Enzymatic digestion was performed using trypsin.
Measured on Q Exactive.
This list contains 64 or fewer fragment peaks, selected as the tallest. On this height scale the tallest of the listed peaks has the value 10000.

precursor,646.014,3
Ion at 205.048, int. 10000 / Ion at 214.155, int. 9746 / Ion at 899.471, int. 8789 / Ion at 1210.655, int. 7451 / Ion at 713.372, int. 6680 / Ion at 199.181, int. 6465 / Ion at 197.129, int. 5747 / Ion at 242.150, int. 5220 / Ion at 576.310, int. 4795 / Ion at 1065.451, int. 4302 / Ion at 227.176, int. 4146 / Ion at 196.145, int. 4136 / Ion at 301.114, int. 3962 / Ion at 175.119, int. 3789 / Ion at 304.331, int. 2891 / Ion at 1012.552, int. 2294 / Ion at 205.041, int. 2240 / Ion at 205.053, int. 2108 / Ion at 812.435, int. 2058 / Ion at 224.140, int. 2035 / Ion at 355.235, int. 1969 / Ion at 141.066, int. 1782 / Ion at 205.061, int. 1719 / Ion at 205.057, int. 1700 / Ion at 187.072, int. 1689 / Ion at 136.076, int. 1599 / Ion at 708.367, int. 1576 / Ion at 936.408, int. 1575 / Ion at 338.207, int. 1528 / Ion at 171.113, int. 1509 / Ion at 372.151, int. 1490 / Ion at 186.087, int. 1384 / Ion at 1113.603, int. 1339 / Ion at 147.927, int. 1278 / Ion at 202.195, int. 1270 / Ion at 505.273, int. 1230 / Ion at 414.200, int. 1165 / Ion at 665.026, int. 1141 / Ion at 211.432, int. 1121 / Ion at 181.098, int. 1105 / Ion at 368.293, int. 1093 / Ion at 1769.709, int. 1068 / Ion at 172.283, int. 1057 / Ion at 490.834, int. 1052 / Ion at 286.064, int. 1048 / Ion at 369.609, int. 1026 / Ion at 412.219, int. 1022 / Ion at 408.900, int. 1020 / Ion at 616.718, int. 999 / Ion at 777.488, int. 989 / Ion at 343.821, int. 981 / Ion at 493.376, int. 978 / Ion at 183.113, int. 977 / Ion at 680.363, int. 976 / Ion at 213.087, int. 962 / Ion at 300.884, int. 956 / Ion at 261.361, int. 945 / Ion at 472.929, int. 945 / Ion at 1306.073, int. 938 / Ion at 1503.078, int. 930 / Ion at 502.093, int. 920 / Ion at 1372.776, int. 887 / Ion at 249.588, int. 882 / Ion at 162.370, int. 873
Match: QLLGENAPTISVHAQTTR
Certainty: almost certain, 99%
Molecular formula: C82H138N26O28
Bond coverage: 11 of 17
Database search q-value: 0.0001
Observed mass: 1935.020 Da
Residues the ladder does not order: Q1-L2, G4-A7, Q15-T17
Labelled peaks:
y1+ 175.119
a2+ 214.155
b2-H2O+ 224.140
b2+ 242.150
int. GEN 301.114
b3-NH3+ 338.207
b3+ 355.235
int. GENA 372.151
int. LGEN 414.200
y4+ 505.273
y5+ 576.310
b7-H2O+ 708.367
y6+ 713.372
y7+ 812.435
y8+ 899.471
y9+ 1012.552
y10+ 1113.603
y11+ 1210.655